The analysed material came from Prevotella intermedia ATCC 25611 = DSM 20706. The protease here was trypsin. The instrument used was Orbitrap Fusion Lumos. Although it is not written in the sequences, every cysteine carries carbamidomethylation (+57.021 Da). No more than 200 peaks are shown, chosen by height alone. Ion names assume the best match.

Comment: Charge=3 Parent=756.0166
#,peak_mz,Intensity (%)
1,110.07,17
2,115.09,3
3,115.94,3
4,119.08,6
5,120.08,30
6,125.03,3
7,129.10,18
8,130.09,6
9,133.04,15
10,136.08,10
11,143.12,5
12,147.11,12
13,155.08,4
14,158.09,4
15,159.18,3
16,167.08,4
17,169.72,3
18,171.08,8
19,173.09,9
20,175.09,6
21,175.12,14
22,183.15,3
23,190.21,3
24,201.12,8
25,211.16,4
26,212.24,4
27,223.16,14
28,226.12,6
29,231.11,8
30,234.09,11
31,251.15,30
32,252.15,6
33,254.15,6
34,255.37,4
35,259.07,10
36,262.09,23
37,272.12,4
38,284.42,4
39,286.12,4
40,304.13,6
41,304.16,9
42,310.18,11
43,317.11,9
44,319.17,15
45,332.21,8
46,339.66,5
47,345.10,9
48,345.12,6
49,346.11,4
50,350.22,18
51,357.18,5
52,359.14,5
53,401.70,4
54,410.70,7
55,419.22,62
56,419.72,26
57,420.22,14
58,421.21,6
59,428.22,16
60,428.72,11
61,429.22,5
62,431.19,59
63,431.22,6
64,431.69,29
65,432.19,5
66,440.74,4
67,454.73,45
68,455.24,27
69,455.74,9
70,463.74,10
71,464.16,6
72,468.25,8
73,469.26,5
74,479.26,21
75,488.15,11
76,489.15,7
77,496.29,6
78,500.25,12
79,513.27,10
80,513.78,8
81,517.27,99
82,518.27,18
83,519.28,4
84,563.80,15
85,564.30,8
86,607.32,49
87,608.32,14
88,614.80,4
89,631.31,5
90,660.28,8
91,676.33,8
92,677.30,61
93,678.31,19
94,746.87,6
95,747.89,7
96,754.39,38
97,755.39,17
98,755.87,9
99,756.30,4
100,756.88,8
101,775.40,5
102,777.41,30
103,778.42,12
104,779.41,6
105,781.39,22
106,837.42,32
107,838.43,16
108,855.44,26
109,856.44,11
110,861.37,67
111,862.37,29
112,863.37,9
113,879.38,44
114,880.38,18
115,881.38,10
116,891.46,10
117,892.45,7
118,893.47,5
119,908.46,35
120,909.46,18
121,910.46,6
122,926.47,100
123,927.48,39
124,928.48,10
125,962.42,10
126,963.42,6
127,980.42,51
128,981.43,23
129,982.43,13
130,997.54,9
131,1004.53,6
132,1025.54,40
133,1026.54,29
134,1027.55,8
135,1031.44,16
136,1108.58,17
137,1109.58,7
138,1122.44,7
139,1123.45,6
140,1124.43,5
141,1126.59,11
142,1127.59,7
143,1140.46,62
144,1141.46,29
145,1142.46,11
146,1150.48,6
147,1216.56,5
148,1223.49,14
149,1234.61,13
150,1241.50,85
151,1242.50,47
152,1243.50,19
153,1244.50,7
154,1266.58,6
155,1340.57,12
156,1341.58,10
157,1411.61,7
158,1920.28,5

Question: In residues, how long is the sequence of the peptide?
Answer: Length: 19 residues.

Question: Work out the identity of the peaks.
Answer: 110.07 -> imm(H), 120.08 -> imm(F), 133.04 -> imm(C(cam)), 155.08 -> int. TA-H2O, 158.09 -> y(1)-NH3, 173.09 -> int. TA, 175.12 -> y(1), 201.12 -> int. VT, 223.16 -> a(2), 234.09 -> int. TC-CO, 251.15 -> b(2), 252.15 -> b(2) M+1, 262.09 -> int. TC, 286.12 -> int. TW[Oxidation]-H2O, 304.13 -> int. TW[Oxidation], 304.16 -> b(5) 2+, 319.17 -> y(3), 332.21 -> b(3)-H2O, 350.22 -> b(3), 357.18 -> int. VEQ, 359.14 -> int. CPT, 419.22 -> b(7)-H2O 2+, 419.72 -> b(7)-H2O 2+ M+1, 420.22 -> b(7)-H2O 2+ M+2, 428.22 -> b(7) 2+, 428.72 -> b(7) 2+ M+1, 429.22 -> b(7) 2+ M+2, 431.19 -> y(7)-H2O 2+, 431.69 -> y(7)-H2O 2+ M+1, 432.19 -> y(7)-H2O 2+ M+2, 454.73 -> b(8)-H2O 2+, 455.24 -> b(8)-H2O 2+ M+1, 455.74 -> b(8)-H2O 2+ M+2, 463.74 -> b(8) 2+, 464.16 -> int. CTW[Oxidation], 479.26 -> b(4), 500.25 -> y(5)-NH3, 513.27 -> b(9) 2+, 513.78 -> b(9) 2+ M+1, 517.27 -> y(5), 518.27 -> y(5) M+1, 519.28 -> y(5) M+2, 563.80 -> b(10) 2+, 564.30 -> b(10) 2+ M+1, 607.32 -> b(5), 608.32 -> b(5) M+1, 660.28 -> y(6)-NH3, 677.30 -> y(6), 678.31 -> y(6) M+1, 754.39 -> b(6), 755.39 -> b(6) M+1, 837.42 -> b(7)-H2O, 838.43 -> b(7)-H2O M+1, 855.44 -> b(7), 856.44 -> b(7) M+1, 861.37 -> y(7)-H2O, 862.37 -> y(7)-H2O M+1, 863.37 -> y(7)-H2O M+2, 879.38 -> y(7), 880.38 -> y(7) M+1, 881.38 -> y(7) M+2, 908.46 -> b(8)-H2O, 909.46 -> b(8)-H2O M+1, 910.46 -> b(8)-H2O M+2, 926.47 -> b(8), 927.48 -> b(8) M+1, 928.48 -> b(8) M+2, 962.42 -> y(8)-H2O, 963.42 -> y(8)-H2O M+1, 980.42 -> y(8), 981.43 -> y(8) M+1, 982.43 -> y(8) M+2, 997.54 -> a(9), 1025.54 -> b(9), 1026.54 -> b(9) M+1, 1027.55 -> b(9) M+2, 1108.58 -> b(10)-H2O, 1109.58 -> b(10)-H2O M+1, 1122.44 -> y(9)-H2O, 1123.45 -> y(9)-H2O M+1, 1126.59 -> b(10), 1127.59 -> b(10) M+1, 1140.46 -> y(9), 1141.46 -> y(9) M+1, 1142.46 -> y(9) M+2, 1223.49 -> y(10)-H2O, 1241.50 -> y(10), 1242.50 -> y(10) M+1, 1243.50 -> y(10) M+2, 1244.50 -> y(10) M+3, 1340.57 -> y(11), 1341.58 -> y(11) M+1, 1411.61 -> y(12)

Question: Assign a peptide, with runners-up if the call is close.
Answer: HLVEQFTAVTCTW[Oxidation]CPTGSR
Confidence: fairly high

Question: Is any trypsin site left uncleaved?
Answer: No missed cleavages.

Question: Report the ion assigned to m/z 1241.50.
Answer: Ion y(10) is the peak at m/z 1241.50: the last 10 residues (TCTWCPTGSR), charge 1+.

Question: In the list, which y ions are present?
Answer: y1, y3, y5, y6, y7, y8, y9, y10, y11 and y12.